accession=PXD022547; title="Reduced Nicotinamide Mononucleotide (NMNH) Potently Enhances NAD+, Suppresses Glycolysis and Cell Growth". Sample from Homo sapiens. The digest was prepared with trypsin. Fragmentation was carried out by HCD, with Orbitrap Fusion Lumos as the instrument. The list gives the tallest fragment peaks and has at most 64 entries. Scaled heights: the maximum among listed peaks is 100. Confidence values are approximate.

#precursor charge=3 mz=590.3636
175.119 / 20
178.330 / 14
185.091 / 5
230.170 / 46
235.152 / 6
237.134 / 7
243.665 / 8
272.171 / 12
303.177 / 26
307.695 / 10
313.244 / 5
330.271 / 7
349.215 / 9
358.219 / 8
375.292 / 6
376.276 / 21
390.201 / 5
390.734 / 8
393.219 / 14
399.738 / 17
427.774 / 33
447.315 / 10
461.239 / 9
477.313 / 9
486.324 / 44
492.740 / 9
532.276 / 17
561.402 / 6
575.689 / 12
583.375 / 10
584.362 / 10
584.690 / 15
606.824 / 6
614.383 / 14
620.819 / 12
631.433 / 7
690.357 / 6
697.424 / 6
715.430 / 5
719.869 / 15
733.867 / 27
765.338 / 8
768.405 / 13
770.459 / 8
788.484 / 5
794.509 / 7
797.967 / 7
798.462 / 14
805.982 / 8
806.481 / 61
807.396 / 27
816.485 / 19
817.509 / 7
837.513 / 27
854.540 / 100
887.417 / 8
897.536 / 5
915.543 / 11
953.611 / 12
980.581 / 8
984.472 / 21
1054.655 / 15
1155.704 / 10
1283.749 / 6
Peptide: K[TMT6plex]QQTTVPQK[TMT6plex]PR (fairly high)
Elemental formula: C72[13C]8H139N21[15N]2O21
Mass error: -2.0 ppm
Backbone bonds with an ion: 7 of 10
Protein match: Polymerase delta-interacting protein 3 (POLDIP3, Q9BY77)
Stretches of unproven order: K1-Q2, P7-K9
Assigned peaks: 854.540 (y5); 230.170 (intact tag); 486.324 (b2); 427.774 (y5++); 837.513 (y5-NH3); 175.119 (y1); 816.485 (b5); 399.738 (b5-H2O++); 1054.655 (y7); 584.690 (precursor-NH3+++); 798.462 (b5-H2O); 614.383 (b3); 953.611 (y6); 272.171 (y2); 915.543 (b6); 307.695 (b3++); 583.375 (int PQK[TMT6plex]); 584.362 (precursor-H2O+++); 1155.704 (y8); 477.313 (y6++); 349.215 (b4-H2O++); 243.665 (b2++); 358.219 (b4++); 330.271 (a1); 1283.749 (y9); 697.424 (b4-H2O); 235.152 (b2-NH3++); 788.484 (a5); 715.430 (b4); 897.536 (b6-H2O)